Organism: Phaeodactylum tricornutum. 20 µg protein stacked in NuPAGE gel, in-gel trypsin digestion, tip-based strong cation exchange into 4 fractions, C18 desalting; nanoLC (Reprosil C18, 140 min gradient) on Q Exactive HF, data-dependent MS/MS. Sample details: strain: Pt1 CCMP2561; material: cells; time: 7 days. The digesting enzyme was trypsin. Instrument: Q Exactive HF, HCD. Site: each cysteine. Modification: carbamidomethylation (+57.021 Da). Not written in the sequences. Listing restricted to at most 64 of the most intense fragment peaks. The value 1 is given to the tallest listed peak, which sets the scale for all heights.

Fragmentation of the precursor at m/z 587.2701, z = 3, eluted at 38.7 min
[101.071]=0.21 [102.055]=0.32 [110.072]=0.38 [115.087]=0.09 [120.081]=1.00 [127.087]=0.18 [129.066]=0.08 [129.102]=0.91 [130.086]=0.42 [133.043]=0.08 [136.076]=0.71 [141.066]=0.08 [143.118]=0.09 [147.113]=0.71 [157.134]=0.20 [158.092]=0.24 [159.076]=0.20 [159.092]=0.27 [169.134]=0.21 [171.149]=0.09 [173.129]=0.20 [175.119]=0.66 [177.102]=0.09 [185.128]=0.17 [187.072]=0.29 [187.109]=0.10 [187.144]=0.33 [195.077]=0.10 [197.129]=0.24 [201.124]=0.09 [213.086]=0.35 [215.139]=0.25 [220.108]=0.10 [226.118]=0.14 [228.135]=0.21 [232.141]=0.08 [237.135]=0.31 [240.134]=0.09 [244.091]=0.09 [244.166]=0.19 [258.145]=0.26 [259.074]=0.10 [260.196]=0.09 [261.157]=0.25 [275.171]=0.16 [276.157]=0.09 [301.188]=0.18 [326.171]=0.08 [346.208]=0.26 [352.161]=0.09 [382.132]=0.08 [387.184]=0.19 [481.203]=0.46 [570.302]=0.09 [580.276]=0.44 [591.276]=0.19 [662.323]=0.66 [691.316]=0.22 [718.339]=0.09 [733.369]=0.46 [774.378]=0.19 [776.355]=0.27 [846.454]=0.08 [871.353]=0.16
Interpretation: VHDEVM(ox)SGLNAWEEK (firm)
Backbone bonds with an ion: 9 of 14; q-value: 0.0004; Precursor neutral mass: 1758.788 Da; Residues the ladder does not order: V1-H2, M6-G8, N10-A11, W12-E13
Annotated peaks: 147.113 [y1 +K] | 276.157 [y2 +E] | 591.276 [y4 +WE] | 776.355 [y6 +NA] | 237.135 [b2 +VH] | 352.161 [b3 +D] | 481.203 [b4 +E] | 580.276 [b5 +V] | 871.353 [b8 +M(ox)SG] | 129.102 [y1-H2O] | 130.086 [y1-NH3] | 258.145 [y2-H2O] | 387.184 [y3-H2O] | 102.055 [immonium E] | 110.072 [immonium H] | 159.092 [immonium W]